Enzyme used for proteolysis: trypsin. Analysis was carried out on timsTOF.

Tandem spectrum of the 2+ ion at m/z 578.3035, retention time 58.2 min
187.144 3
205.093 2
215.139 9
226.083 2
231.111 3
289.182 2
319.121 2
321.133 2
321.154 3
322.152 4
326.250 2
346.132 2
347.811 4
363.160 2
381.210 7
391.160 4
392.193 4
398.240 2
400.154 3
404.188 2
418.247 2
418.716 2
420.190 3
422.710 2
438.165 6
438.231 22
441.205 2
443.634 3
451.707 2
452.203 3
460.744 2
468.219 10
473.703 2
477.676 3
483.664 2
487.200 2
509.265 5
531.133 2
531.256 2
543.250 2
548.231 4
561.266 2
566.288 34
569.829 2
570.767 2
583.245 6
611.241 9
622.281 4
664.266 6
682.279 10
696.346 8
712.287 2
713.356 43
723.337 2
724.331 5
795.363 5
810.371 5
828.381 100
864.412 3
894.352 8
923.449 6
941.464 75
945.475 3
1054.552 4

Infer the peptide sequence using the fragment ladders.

Precursor m/z = 578.3035, charge = 2+, neutral mass = 1154.592 Da.

The y ladder begins at 19.018 (water plus a proton) and is read from the C-terminus:
y 381.210: +362.192 = a gap that this step does not resolve
y 438.231: +57.021 = G
y 509.265: +71.034 = A
y 566.288: +57.023 = G
y 713.356: +147.068 = F
y 828.381: +115.025 = D
y 941.464: +113.083 = L/I
y 1054.552: +113.088 = L/I
From the end of the y ladder to the whole peptide (MH+): 101.05 = T

So far the sequence reads TLLDFGAG(362.192 Da), with masses in place of the unread parts. L stands for leucine or isoleucine, which have the same mass.

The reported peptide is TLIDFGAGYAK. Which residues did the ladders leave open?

362.192 Da is YAK, whose residues add up to 362.195.
Total: 1154.597 Da calculated, 1154.592 Da from the precursor.

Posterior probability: 99%
Assigned peaks:
| m/z | ion |
|---|---|
| 828.381 | y8 |
| 941.464 | y9 |
| 713.356 | y7 |
| 566.288 | y6 |
| 438.231 | y4 |
| 215.139 | b2 |
| 381.210 | y3 |
| 923.449 | y9-18 |
| 509.265 | y5 |
| 810.371 | y8-18 |
| 391.160 | internal DFGA |
| 1054.552 | y10 |
| 187.144 | a2 |